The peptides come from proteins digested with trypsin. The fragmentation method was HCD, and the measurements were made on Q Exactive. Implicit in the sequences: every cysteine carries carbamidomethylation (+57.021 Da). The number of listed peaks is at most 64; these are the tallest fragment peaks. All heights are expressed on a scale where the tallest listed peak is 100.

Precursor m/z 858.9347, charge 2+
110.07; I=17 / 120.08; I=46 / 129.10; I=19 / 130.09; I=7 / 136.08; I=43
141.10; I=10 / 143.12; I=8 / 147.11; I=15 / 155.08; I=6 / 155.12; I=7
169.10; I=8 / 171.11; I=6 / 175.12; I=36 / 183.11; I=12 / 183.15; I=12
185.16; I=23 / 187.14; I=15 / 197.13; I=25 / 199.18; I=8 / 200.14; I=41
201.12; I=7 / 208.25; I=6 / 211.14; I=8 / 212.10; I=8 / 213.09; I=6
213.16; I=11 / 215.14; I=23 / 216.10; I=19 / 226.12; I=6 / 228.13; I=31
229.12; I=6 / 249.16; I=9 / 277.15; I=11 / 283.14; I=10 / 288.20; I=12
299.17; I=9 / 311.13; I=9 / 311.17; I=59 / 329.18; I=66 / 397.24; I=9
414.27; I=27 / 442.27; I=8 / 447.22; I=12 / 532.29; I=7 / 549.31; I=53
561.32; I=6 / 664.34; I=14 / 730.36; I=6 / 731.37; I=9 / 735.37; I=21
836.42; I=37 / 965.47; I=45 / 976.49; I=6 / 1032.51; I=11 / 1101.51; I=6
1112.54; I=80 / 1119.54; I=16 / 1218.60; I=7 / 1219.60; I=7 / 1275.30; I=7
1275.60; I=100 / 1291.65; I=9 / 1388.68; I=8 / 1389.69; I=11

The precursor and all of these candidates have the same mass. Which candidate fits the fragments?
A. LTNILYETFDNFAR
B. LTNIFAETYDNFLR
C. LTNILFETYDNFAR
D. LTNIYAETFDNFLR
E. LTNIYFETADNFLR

E - LTNIYFETADNFLR.

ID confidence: 99%
What each peak is:
175.12	y1
288.20	y2
549.31	y4
664.34	y5
735.37	y6
836.42	y7
965.47	y8
1112.54	y9
1275.60	y10
1388.68	y11
215.14	b2
329.18	b3
442.27	b4
532.29	y4-17
197.13	b2-18
311.17	b3-18
187.14	a2
414.27	a4
200.14	NI-28 internal
216.10	TN internal
228.13	NI internal
249.16	IY-28 internal
277.15	IY internal
120.08	imm F
136.08	imm Y
1389.69	y11 isotope